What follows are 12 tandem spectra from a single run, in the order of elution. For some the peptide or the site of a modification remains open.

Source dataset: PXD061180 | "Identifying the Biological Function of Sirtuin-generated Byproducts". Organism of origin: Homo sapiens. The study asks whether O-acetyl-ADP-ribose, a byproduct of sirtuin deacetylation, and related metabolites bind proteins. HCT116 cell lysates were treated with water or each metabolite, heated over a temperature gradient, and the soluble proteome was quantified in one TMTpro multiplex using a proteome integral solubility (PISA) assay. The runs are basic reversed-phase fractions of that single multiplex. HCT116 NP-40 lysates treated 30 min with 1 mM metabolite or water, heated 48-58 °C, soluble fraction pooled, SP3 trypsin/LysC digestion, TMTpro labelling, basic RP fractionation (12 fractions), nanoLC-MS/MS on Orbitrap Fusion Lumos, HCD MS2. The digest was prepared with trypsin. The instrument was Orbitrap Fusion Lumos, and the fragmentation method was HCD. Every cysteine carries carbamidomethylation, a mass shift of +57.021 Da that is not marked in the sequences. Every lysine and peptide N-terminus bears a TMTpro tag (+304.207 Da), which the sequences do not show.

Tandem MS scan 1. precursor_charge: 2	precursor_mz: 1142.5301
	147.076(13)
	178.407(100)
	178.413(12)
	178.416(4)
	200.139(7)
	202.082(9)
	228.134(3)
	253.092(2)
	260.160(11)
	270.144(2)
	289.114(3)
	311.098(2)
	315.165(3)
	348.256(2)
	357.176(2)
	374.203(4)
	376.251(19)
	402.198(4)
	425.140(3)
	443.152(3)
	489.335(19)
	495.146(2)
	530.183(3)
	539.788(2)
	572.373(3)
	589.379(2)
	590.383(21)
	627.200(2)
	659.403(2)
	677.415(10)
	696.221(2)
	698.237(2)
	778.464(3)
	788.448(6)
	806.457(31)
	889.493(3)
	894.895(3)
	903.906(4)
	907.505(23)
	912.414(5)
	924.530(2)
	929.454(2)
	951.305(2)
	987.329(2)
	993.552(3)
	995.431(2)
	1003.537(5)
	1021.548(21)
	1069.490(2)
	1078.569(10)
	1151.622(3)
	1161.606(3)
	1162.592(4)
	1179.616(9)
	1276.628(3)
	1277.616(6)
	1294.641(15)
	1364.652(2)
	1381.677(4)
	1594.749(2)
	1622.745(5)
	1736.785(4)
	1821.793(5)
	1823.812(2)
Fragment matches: y1 147.076, y2 260.160, y3 374.203, b1 376.251, b2 489.335, b3 590.383, b4 677.415, b5 806.457, b6 907.505, b7 1021.548, b8 1078.569, b9 1179.616, b10 1294.641, b11 1381.677, b14 1622.745, b15 1736.785, b16 1823.812, y3-NH3 357.176, b3-H2O 572.373, b4-H2O 659.403, b5-H2O 788.448, b6-H2O 889.493, b7-H2O 1003.537, b9-H2O 1161.606, b9-NH3 1162.592, b10-H2O 1276.628, b10-NH3 1277.616, b11-NH3 1364.652, a1 348.256, a5 778.464, a7 993.552, a9 1151.622, a14 1594.749, int(NI-CO) 200.139, int(SN) 202.082, int(NI) 228.134, int(SNS) 289.114, int(SNI) 315.165, int(SSNI) 402.198
Possible peptides:
- ALTSETNGTDSN[Ammonia-loss]GSNSSNIQ | medium
Measured neutral mass: 2283.046 Da

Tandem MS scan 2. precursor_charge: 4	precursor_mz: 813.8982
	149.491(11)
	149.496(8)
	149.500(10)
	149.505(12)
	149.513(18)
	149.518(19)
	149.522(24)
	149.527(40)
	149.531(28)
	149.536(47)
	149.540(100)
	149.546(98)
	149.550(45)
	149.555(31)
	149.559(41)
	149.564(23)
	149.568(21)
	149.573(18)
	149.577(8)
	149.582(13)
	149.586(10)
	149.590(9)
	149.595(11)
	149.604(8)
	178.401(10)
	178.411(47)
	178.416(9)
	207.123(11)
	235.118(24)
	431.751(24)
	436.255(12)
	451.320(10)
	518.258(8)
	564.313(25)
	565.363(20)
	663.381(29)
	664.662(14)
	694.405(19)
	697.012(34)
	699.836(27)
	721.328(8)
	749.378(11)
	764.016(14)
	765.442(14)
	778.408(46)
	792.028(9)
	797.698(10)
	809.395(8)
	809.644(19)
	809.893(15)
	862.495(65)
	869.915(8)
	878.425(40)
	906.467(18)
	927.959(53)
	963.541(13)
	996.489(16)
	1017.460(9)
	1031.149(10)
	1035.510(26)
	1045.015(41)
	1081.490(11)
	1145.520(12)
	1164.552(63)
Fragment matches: y1 451.320, y2 565.363, y3 694.405, y4 765.442, y5 862.495, y5 2+ 431.751, y6 963.541, y12 2+ 878.425, y13 2+ 927.959, y14 2+ 996.489, y14 3+ 664.662, y15 2+ 1045.015, y15 3+ 697.012, b1 436.255, b2 564.313, b3 663.381, b4 778.408, b5 906.467, b6 1035.510, b7 1164.552, b9 2+ 699.836, b14 2+ 1017.460, b15 2+ 1081.490, b16 2+ 1145.520, y12-NH3 2+ 869.915, p-H2O 4+ 809.395, p-NH3 4+ 809.644, int(PH-CO) 207.123, int(PH) 235.118, p-NH3 4+ iso1 809.893
Possible peptides:
- MQVDQEEPHVEEQQQQTPAENK + a sodium ion in place of a proton (+21.982 Da) (site open) | fairly high
Taxon: Homo sapiens
Measured neutral mass: 3251.564 Da

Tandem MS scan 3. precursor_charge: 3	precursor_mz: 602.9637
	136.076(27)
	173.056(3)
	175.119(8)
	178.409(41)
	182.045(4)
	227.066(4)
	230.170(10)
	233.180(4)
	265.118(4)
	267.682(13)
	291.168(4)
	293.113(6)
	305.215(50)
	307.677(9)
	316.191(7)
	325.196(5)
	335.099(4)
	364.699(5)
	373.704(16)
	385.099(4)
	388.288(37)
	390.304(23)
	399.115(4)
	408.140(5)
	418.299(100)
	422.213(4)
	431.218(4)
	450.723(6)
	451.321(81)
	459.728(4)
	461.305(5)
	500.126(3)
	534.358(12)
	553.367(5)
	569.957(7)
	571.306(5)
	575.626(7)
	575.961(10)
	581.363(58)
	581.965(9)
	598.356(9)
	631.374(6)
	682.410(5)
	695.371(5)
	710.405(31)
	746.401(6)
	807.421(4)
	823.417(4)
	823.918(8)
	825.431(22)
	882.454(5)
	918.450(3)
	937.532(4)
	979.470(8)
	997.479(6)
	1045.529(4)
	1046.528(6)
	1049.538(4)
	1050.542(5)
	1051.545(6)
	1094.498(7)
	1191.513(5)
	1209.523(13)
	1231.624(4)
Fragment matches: y1 451.321, y2 598.356, y3 695.371, b1 418.299, b2 581.363, b3 710.405, b4 825.431, b5 882.454, b6 997.479, b8 1209.523, y2-CH4SO 534.358, y2-NH3 2+ 291.168, y3-CH4SO 631.374, y4-CH4SO 746.401, y6-CH4SO 918.450, b4-H2O 807.421, b6-H2O 979.470, b7-H2O 1094.498, b8-H2O 1191.513, a1 390.304, a2 553.367, a3 682.410, int(DG) 173.056, int(YE-CO) 265.118, int(YE) 293.113, int(GDDD[Dehydrated]) 385.099, int(YED) 408.140, immonium Y 136.076, tag ion 305.215
Possible peptides:
- IYEDGDDD[Dehydrated]M[Oxidation]K | low
- IYEDGDD[Dehydrated]DM[Oxidation]K | very low
- IYEDGD[Dehydrated]DDM[Oxidation]K | very low
Taxon: Homo sapiens
Measured neutral mass: 1805.869 Da

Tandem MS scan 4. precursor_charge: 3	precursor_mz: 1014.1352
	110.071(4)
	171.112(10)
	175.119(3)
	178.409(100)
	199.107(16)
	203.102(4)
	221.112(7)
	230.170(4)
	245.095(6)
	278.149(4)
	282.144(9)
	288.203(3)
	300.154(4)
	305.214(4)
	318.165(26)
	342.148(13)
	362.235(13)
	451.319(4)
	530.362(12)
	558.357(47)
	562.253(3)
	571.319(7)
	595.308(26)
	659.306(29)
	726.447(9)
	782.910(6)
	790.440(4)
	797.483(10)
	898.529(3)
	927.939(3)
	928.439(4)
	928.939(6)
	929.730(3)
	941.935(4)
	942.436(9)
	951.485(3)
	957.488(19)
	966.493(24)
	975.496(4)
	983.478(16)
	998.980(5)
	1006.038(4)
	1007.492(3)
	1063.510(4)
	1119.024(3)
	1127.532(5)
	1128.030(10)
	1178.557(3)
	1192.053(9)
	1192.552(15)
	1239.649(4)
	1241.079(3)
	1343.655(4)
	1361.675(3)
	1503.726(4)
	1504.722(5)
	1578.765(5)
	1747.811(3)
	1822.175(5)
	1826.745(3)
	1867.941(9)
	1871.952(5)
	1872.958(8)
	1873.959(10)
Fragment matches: y2 221.112, y3 318.165, y5 562.253, y6 659.306, b1 362.235, b3 558.357, b5 726.447, b6 797.483, b7 898.529, b17 2+ 941.935, y2-H2O 203.102, y3-H2O 300.154, y6-CH4SO 595.308, a3 530.362, int(PPM[Oxidation]) 342.148, immonium H 110.071, tag ion 305.214, b17 2+ iso1 942.436
Possible peptides:
- GPVPAATN[Deamidated]GCTGDANGHLQEEPPM[Oxidation]PTT | low
- GPVPAATNGCTGDAN[Deamidated]GHLQEEPPM[Oxidation]PTT | very low
Measured neutral mass: 3039.384 Da

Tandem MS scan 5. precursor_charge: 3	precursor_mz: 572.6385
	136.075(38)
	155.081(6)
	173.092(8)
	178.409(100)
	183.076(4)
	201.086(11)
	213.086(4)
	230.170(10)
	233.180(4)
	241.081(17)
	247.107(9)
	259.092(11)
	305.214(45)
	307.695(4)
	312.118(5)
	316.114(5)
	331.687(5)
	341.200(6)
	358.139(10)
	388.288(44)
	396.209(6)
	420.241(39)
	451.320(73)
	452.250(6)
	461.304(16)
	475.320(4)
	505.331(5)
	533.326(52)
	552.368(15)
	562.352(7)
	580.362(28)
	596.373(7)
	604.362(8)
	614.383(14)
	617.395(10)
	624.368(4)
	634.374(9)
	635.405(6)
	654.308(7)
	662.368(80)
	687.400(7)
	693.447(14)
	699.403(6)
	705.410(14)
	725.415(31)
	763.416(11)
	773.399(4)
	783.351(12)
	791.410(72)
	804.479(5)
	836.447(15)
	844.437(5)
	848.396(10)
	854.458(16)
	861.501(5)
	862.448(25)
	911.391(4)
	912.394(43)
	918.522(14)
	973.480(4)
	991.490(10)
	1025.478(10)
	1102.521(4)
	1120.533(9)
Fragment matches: y1 451.320, y2 614.383, y2 2+ 307.695, y3 725.415, y4 854.458, b1 420.241, b2 533.326, b3 662.368, b4 791.410, b5 862.448, b6 991.490, b7 1102.521, y2-H2O 596.373, y4-H2O 836.447, b4-H2O 773.399, b5-H2O 844.437, b6-H2O 973.480, a2 505.331, a3 634.374, a4 763.416, int(EA-CO) 173.092, int(EA-H2O) 183.076, int(EA) 201.086, int(EE[Dehydrated]-CO) 213.086, int(EE[Dehydrated]) 241.081, int(EE) 259.092, int(AEE[Dehydrated]) 312.118, immonium Y 136.075, tag ion 305.214
Possible peptides:
- DLEEAEE[Dehydrated]YK | medium
- DLEEAE[Dehydrated]EYK | very low
Taxon: Homo sapiens
Measured neutral mass: 1714.894 Da

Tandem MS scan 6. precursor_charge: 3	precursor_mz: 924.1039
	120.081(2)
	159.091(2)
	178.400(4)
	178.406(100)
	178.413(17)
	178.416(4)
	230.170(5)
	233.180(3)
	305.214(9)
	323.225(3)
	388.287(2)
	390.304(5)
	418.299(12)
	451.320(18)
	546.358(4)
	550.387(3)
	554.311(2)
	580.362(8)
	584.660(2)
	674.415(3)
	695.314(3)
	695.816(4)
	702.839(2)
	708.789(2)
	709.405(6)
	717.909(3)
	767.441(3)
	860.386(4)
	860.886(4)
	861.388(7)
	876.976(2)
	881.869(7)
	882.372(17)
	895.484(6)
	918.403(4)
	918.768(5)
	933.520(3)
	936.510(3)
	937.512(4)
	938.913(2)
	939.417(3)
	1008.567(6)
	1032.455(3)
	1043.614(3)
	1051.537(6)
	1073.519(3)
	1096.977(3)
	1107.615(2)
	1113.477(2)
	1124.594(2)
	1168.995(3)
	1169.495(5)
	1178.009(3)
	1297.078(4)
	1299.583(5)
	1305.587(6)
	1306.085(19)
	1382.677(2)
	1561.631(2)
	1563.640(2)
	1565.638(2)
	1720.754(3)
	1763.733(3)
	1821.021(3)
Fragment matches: y1 451.320, y2 580.362, y3 709.405, y4 895.484, y5 1008.567, y12 2+ 860.386, b1 418.299, b2 546.358, b3 674.415, b5 936.510, b6 1051.537, a1 390.304, immonium F 120.081, immonium W 159.091, tag ion 305.214, y12 2+ iso1 860.886, y12 2+ iso2 861.388, b5 iso1 937.512
Possible peptides:
- IQQFDDGGSDEEDIWEEK and a sodium ion in place of a proton (+21.982 Da), position not fixed by the fragments | fairly high
Taxon: Homo sapiens
Measured neutral mass: 2769.290 Da

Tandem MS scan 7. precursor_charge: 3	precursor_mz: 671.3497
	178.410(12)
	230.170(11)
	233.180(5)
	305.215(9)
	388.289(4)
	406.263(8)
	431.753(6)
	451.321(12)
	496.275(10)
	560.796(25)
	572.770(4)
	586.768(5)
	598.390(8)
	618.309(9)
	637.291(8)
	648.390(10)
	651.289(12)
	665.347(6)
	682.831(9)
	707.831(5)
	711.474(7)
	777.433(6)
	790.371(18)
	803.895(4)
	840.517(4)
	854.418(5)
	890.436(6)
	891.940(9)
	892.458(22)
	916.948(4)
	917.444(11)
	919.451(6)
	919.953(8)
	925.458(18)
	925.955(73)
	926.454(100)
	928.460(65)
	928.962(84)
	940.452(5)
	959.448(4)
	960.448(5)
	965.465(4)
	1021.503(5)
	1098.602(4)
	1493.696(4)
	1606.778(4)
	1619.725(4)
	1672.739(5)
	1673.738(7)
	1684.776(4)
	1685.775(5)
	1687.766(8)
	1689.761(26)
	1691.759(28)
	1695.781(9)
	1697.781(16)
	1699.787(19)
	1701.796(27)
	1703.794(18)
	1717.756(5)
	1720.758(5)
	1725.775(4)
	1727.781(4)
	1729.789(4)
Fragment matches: y1 451.321, y2 598.390, y3 711.474, y4 2+ 431.753, y5 2+ 496.275, y6 2+ 560.796, y7 2+ 618.309, y8 2+ 682.831, y9 1493.696, y10 1606.778, y10 2+ 803.895, b1 406.263, b3 648.390, b4 777.433, b5 892.458, b6 1021.503, p-H2O 3+ 665.347, tag ion 305.215
Possible peptides:
- TLEEDEEELFK plus a sodium ion in place of a proton (+21.982 Da), site not determined | fairly high
Taxon: Homo sapiens
Measured neutral mass: 2011.027 Da

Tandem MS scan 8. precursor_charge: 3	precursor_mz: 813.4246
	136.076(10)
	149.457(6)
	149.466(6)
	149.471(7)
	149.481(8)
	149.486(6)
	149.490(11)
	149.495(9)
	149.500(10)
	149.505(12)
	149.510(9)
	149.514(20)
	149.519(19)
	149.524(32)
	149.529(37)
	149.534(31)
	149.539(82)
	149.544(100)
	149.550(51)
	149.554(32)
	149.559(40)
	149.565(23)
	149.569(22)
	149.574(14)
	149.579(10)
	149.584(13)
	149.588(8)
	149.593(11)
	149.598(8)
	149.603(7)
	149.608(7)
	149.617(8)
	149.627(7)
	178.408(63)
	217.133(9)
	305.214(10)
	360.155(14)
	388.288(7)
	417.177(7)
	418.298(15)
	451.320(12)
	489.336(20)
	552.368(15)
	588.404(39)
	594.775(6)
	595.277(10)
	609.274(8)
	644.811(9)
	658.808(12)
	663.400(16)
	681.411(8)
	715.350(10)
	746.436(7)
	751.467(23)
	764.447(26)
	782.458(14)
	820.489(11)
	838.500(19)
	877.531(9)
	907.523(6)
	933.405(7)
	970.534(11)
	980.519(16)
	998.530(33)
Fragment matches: none
Possible peptides: none found
Measured neutral mass: 2437.252 Da

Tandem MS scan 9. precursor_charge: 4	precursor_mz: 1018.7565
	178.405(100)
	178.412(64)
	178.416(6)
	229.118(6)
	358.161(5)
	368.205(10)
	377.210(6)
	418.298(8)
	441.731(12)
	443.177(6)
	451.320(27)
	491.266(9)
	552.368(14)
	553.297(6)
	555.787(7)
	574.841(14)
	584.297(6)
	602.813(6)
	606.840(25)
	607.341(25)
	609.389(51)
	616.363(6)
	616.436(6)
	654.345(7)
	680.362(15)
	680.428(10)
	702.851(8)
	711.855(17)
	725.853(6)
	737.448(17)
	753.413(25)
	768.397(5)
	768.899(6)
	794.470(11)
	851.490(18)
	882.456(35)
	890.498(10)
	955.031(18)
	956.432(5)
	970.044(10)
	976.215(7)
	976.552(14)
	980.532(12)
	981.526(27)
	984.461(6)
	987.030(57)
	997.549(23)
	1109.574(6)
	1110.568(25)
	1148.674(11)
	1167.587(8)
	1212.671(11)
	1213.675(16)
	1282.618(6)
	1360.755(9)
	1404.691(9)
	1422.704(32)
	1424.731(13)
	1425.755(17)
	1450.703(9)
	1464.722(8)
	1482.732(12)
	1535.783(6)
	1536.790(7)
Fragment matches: y1 451.320, y2 552.368, y3 609.389, y4 680.428, y5 737.448, y6 794.470, y7 851.490, y8 980.532, y9 1109.574, y12 1422.704, y12 2+ 711.855, y13 1535.783, y13 2+ 768.397, b2 553.297, b3 654.345, b4 753.413, b5 882.456, b6 981.526, b7 1110.568, b8 1167.587, b9 1282.618, b11 1482.732, y12-H2O 1404.691, y12-H2O 2+ 702.851, b11-H2O 1464.722, int(VE) 229.118, int(EVE) 358.161, int(PSEE) 443.177, y13 2+ iso1 768.899, y13 iso1 1536.790
Possible peptides:
- TM[Oxidation]TVEVEGS[Formyl]TVNDQQLEEVVLPSEEEGGGAGTK | fairly high
Explained intensity: 43%
Taxon: Homo sapiens
Measured neutral mass: 4070.997 Da

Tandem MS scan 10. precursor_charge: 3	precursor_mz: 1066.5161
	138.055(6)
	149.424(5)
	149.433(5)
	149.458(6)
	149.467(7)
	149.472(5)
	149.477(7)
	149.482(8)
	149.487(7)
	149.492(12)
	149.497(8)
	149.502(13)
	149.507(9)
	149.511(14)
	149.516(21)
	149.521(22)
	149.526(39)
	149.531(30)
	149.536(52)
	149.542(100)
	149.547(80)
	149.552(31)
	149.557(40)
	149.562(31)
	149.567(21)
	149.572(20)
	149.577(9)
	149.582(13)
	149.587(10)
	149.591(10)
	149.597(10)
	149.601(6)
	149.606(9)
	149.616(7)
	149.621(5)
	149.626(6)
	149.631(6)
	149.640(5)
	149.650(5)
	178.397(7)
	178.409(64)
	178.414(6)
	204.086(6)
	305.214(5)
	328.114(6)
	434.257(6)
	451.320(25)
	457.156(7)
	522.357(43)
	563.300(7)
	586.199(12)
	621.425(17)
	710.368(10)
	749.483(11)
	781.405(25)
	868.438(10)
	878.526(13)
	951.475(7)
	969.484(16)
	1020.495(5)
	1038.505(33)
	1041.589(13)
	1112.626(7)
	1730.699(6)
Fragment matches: y1 451.320, y2 522.357, y3 621.425, y4 749.483, y5 878.526, y6 1041.589, y7 1112.626, b1 434.257, b2 563.300, b3 710.368, b4 781.405, b5 868.438, b6 969.484, b12 1730.699, b6-H2O 951.475, tag ion 305.214
Possible peptides:
- EEFASTCP[Oxidation]DDEEIELAYEQVAK | medium
Measured neutral mass: 3196.526 Da

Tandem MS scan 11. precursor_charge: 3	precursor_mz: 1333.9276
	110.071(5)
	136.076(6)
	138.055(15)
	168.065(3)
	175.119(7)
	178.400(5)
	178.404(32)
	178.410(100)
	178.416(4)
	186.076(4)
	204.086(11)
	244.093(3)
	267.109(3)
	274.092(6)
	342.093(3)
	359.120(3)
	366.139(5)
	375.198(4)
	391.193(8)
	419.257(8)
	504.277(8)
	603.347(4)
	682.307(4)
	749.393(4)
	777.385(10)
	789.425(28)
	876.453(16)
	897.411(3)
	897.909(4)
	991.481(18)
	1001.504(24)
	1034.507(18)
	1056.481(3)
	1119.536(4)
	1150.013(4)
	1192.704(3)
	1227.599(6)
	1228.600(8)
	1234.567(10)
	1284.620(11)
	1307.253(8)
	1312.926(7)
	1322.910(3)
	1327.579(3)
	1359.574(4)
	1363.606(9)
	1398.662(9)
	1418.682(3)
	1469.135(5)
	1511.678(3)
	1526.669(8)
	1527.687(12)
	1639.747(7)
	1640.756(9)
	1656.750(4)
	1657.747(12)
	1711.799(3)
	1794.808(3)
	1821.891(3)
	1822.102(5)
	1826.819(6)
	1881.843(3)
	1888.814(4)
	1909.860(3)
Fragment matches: y1 175.119, y3 391.193, y4 504.277, y5 603.347, y6 789.425, y8 1001.504, y10 1227.599, y11 1284.620, y12 1398.662, y14 1656.750, y15 2+ 897.411, b1 419.257, b5 777.385, b6 876.453, b7 991.481, b8 1119.536, b9 1234.567, b10 1363.606, b11 1526.669, b12 1639.747, a5 749.393, int(DQ) 244.093, int(HE) 267.109, int(DQD) 359.120, immonium H 110.071, immonium Y 136.076, y15 2+ iso1 897.909, y10 iso1 1228.600, b12 iso1 1640.756
Possible peptides:
- NGD[Dehydrated]GFVDQDEYIADM[Oxidation]FSHEENGPEPDWVLSER | fairly high
Explained intensity: 44%
Taxon: Homo sapiens
Measured neutral mass: 3998.761 Da

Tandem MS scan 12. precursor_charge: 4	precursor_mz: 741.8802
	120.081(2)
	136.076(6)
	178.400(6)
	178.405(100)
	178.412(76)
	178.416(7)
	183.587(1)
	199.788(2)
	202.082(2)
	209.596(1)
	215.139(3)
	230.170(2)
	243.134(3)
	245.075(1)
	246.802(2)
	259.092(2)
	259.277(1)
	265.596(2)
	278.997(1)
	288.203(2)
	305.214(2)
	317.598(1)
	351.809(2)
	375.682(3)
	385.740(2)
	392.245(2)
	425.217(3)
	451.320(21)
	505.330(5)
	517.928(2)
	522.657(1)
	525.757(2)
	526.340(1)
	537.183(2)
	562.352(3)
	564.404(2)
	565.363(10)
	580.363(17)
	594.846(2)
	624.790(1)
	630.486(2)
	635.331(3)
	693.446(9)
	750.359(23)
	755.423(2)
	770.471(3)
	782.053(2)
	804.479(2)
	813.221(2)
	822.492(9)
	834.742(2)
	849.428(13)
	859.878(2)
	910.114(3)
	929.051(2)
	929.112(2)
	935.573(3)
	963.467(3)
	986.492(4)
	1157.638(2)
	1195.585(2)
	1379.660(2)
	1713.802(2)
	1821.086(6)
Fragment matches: y1 451.320, y2 580.363, y3 693.446, y4 822.492, y5 935.573, b1 392.245, b3 635.331, b4 750.359, b5 849.428, b6 963.467, b10 1379.660, y2-H2O 562.352, y4-H2O 804.479, int(DEEY) 537.183, immonium Y 136.076, tag ion 305.214
Possible peptides:
- SNEDVNSSELDEEYLIELEK with an M+1 precursor | high
Explained intensity: 29%
Taxon: Homo sapiens
Measured neutral mass: 2963.492 Da (M+1 peak)